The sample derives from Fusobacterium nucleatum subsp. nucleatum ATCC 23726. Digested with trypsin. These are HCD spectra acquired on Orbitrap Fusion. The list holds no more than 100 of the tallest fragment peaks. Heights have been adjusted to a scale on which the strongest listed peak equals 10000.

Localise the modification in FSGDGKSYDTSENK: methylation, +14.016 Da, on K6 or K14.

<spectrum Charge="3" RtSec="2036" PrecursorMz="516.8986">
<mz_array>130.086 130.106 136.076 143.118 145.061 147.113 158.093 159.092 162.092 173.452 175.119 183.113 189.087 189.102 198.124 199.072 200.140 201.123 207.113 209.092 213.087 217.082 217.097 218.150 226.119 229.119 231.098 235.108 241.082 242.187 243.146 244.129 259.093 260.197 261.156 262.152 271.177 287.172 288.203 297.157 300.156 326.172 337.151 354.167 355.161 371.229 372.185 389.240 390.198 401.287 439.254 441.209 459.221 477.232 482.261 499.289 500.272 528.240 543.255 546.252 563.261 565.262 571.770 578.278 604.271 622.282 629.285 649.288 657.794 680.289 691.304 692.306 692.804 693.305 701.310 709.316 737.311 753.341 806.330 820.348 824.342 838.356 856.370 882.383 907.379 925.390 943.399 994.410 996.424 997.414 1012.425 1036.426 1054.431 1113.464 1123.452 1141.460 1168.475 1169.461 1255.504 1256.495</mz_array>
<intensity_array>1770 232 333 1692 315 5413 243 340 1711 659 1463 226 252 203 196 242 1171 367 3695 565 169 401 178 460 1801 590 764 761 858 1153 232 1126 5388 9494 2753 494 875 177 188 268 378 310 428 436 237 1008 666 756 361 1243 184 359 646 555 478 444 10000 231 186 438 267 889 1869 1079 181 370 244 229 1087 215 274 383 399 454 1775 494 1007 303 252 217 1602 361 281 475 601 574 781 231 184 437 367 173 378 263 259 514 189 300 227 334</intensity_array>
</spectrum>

FSGDGK[+14.0157]SYDTSENK, modified at K6. Localization to K6 is in line with y1 at 147.113, y2 at 261.156 and y5 at 578.278; localization to K14 is not.

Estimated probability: 90%
Fragment assignments: 147.113 y1 +K, 261.156 y2 +N, 390.198 y3 +E, 477.232 y4 +S, 578.278 y5 +T, 693.305 y6 +D, 943.399 y8 +SY, 543.255 y9 2+ +K[+14.0157], 571.770 y10 2+ +G, 629.285 y11 2+ +D, 657.794 y12 2+ +G, 701.310 y13 2+ +S, 235.108 b2 +FS, 130.086 y1-NH3, 243.146 y2-H2O, 244.129 y2-NH3, 372.185 y3-H2O, 459.221 y4-H2O, 838.356 y7-H2O, 925.390 y8-H2O, 563.261 y10-NH3 2+, 692.306 y13-H2O 2+, 692.804 y13-NH3 2+, 217.097 b2-H2O, 207.113 a2, 287.172 int(GK[+14.0157]S), 136.076 imm(Y)